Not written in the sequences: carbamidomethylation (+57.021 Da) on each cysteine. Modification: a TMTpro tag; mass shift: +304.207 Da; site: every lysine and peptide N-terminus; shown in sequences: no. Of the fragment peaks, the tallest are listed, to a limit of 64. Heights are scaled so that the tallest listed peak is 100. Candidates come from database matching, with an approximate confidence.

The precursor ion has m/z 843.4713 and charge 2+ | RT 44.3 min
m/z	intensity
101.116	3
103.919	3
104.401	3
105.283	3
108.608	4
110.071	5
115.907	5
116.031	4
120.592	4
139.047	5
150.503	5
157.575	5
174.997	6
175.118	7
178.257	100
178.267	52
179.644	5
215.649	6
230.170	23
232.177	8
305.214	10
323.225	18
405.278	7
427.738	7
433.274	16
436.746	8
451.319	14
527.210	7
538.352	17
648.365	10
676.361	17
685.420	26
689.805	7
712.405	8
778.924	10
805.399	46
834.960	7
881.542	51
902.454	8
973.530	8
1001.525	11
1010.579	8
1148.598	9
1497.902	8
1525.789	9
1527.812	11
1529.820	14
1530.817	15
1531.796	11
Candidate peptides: {"QNEEPVFSK": "99%"}
Modified residues: only the fixed ones
Calculated mass: 1684.9281 Da
Precursor error: -0.0 ppm
Share of listed intensity explained: 40%
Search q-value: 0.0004
Protein match: A-type potassium channel modulatory protein DPP6 (Dpp6, Q9Z218)
Protein positions: 372-380
Organism: Mus musculus
Measured neutral mass: 1684.928 Da
Peak identities: 305.214 is whole tag, 405.278 is a_1, 433.274 is b_1, 451.319 is y_1, 538.352 is y_2, 648.365 is a_3, 676.361 is b_3, 685.420 is y_3, 805.399 is b_4, 834.960 is precursor-NH3²⁺, 881.542 is y_5, 902.454 is b_5, 973.530 is a_6, 1001.525 is b_6, 1010.579 is y_6, 1148.598 is b_7

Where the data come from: This one is from Mus musculus. Recorded for this sample: material: heart. The protease used was trypsin. Acquired on Orbitrap Fusion Lumos with HCD.